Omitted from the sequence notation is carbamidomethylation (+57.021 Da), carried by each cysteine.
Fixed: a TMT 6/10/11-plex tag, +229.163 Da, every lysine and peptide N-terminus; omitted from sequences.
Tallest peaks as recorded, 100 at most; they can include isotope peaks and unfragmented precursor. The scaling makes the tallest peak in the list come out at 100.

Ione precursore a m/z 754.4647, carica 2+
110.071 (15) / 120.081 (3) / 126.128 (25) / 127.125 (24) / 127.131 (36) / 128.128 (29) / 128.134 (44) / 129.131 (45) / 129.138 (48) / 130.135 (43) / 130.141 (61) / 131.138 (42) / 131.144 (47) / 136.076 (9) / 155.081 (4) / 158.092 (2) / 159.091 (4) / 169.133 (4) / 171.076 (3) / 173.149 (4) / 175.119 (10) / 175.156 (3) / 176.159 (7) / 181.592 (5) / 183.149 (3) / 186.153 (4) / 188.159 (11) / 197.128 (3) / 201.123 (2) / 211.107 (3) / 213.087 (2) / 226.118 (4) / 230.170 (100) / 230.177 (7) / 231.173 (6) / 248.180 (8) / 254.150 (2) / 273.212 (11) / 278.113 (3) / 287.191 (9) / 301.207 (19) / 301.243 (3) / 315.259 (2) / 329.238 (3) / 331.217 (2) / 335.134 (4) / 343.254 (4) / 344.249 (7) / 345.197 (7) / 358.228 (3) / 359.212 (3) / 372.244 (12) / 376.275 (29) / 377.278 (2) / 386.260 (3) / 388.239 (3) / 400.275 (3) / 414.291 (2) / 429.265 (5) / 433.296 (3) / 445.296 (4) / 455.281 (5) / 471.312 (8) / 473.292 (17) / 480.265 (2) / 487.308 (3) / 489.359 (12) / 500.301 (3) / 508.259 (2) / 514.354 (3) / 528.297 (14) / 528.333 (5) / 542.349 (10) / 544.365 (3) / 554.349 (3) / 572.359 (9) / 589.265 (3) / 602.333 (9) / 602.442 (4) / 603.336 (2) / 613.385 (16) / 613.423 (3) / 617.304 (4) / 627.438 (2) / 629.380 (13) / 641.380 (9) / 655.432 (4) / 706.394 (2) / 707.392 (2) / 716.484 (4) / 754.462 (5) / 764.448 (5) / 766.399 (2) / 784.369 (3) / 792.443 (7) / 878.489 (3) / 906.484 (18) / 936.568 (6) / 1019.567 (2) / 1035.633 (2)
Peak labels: 376.28 y1, 489.36 y2, 602.44 y3, 716.48 y4, 936.57 y6, 1035.63 y7, 301.21 b1, 372.24 b2, 473.29 b3, 572.36 b4, 629.38 b5, 792.44 b6, 906.48 b7, 1019.57 b8, 455.28 b3-H2O, 554.35 b4-H2O, 273.21 a1, 344.25 a2, 445.30 a3, 544.37 a4, 764.45 a6, 878.49 a7, 754.46 precursor^2, 335.13 GYN internal, 136.08 imm. Y, 230.17 cleaved tag, 126.13 tag reporter, 127.13 tag reporter, 127.13 tag reporter, 128.13 tag reporter, 128.13 tag reporter, 129.13 tag reporter, 129.14 tag reporter, 130.14 tag reporter, 130.14 tag reporter, 131.14 tag reporter, 131.14 tag reporter, 231.17 cleaved tag iso1, 377.28 y1 iso1
Plausible peptides:
* AATVGYNILK: 0.99
Elemental formula: C64[13C]8H120N14[15N]2O18
Calculated monoisotopic mass: 1506.9176 Da
Share of listed intensity explained: 73%
Cleavages seen: 9 of 9
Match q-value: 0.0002
Observed mass: 1506.915 Da
Order taken from the database: none

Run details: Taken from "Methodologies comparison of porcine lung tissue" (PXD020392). The biological material was derived from Sus scrofa domesticus. Conditions of this sample: material: lung tissue; tmt mix: control and hydrogen sulfide inhalation lung samples; fraction: fraction 4. Proteins were digested with trypsin. Instrument and fragmentation method: Orbitrap Fusion Lumos, HCD.